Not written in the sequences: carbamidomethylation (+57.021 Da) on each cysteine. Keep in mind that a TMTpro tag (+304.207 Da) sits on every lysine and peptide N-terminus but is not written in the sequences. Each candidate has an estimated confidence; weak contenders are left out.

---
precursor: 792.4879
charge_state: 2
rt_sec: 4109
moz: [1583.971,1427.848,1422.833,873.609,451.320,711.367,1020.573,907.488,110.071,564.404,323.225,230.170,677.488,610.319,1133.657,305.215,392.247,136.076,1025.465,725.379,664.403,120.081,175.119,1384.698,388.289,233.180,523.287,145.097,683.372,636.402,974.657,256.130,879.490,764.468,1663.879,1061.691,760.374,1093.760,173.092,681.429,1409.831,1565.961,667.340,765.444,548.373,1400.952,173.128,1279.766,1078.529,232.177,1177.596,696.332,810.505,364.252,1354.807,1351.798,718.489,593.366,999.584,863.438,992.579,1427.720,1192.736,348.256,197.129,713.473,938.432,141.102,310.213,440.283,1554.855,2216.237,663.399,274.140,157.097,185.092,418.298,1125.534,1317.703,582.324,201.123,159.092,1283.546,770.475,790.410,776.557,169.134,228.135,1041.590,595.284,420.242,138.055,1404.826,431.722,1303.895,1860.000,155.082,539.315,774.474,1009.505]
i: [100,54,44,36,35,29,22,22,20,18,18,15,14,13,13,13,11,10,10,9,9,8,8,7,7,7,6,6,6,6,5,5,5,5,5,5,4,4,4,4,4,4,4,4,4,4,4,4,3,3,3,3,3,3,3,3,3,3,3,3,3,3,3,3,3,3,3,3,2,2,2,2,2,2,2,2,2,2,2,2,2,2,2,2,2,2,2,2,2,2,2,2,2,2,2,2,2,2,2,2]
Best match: SMSTPVILK
Conf.: 0.99
Molecular formula: C59[13C]14H128N12[15N]4O19S
Share of listed intensity explained: 48%
Bonds covered: 8 of 8
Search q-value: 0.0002
Protein: Acyl-CoA thioesterase 9 (Acot9, F7ETS0)
Residues: 430-438
Taxon: Rattus norvegicus
Observed mass: 1582.961 Da
Annotated peaks: intact tag at 305.22, int. PVI at 310.21, a1 at 364.25, b1 at 392.25, y1 at 451.32, b2 at 523.29, y2 at 564.40, a3 at 582.32, b3 at 610.32, y3 at 677.49, a4 at 683.37, b4 at 711.37, y4 at 776.56, b5-H2O at 790.41, y5 at 873.61, a6 at 879.49, b6 at 907.49, y6 at 974.66, a7 at 992.58, b7 at 1020.57, y7 at 1061.69, b8 at 1133.66, y8 at 1192.74, prec at 1583.97

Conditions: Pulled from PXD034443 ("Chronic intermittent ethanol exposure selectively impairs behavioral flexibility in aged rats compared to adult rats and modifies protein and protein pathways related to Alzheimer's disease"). The biological material was derived from Rattus norvegicus. Experimental condition: material: hippocampus; time: young adult (8 weeks old at start); tmt mix: ethanol gavage and water gavage rats; fraction: 16. Digestion protease: trypsin. Spectra were acquired on Q Exactive HF.